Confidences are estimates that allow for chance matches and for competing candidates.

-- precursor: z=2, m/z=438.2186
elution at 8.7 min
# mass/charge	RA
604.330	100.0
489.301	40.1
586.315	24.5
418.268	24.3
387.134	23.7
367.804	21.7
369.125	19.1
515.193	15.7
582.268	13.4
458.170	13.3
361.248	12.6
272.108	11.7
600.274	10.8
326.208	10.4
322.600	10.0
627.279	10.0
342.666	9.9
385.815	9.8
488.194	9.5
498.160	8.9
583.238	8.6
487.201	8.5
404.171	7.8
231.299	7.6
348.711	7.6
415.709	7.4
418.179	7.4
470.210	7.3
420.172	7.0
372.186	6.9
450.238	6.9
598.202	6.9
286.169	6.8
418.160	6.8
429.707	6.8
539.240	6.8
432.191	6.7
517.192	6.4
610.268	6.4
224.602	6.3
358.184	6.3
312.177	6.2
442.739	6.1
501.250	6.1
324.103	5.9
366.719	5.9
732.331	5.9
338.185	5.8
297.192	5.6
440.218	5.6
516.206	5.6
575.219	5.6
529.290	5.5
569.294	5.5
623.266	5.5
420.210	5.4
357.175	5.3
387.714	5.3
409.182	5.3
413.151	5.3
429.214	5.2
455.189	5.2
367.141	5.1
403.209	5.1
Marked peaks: [(361.248, "y3 +LTK"), (418.268, "y4 +G"), (489.301, "y5 +A"), (604.330, "y6 +D"), (366.719, "y7++ +K"), (272.108, "b2 +C(pyrocam)K"), (387.134, "b3 +D"), (458.170, "b4 +A"), (515.193, "b5 +G"), (586.315, "y6-H2O"), (369.125, "b3-H2O"), (498.160, "b5-NH3"), (610.268, "b6-H2O"), (487.201, "a5"), (429.214, "prec-H2O++"), (429.707, "prec-NH3++"), (357.175, "DAGL internal"), (372.186, "KDAG internal")]
Assignment: C(pyrocam)KDAGLTK, 90%
Precursor mass error: +0.9 ppm | Explained intensity: 50% | Bond coverage: 5 of 7 | Neutral mass: 874.423 Da

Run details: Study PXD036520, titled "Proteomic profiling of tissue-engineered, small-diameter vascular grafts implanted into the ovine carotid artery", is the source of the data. The biological material was derived from Ovis aries. Enzymatic digestion was performed using trypsin. Analysis was carried out on timsTOF Pro.